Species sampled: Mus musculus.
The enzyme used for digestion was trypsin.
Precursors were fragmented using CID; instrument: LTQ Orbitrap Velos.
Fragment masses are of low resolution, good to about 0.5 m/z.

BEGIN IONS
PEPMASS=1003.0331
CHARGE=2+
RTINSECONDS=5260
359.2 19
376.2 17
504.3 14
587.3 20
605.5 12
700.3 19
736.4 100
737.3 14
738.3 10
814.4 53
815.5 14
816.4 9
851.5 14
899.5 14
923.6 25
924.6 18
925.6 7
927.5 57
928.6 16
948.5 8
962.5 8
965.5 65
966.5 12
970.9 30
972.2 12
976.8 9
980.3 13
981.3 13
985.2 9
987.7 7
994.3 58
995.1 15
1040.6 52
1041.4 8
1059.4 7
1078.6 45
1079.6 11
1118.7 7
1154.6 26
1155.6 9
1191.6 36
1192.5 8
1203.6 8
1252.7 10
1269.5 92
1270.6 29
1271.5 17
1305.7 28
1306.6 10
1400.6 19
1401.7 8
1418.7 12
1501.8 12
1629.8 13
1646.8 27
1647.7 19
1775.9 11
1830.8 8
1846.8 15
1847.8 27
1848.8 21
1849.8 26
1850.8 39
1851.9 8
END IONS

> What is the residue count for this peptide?
The peptide is 12 residues long.

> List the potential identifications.
[+229.1629]-EC[+125.0477]LNLLNDMTQK[+229.1629]
Confidence: 0.99

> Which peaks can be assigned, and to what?
b1 359.2; y1 376.2; y2 504.3; b2 or y3-H2O 587.3; y3 605.5; b3 700.3; y4 736.4; y4 M+1 737.3; b4 814.4; b4 M+1 815.5; y5 851.5; a5 899.5; b5 927.5; b5 M+1 928.6; y6-NH3 948.5; y6 965.5; y6 M+1 966.5; prec-H2O++ 994.3; b6 1040.6; b6 M+1 1041.4; y7 1078.6; y7 M+1 1079.6; b7 1154.6; b7 M+1 1155.6; y8 1191.6; y8 M+1 1192.5; b8 1269.5; b8 M+1 1270.6; y9 1305.7; y9 M+1 1306.6; b9 1400.6; y10 1418.7; b10 1501.8; b11 or y11-NH3 1629.8; y11 1646.8; y11 M+1 1647.7

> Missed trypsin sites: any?
No site was missed.

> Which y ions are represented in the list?
y1, y2, y3, y4, y5, y6, y7, y8, y9, y10 and y11.

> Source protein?
Nucleoporin NDC1 (Ndc1, Q8VCB1), residues 369 to 380.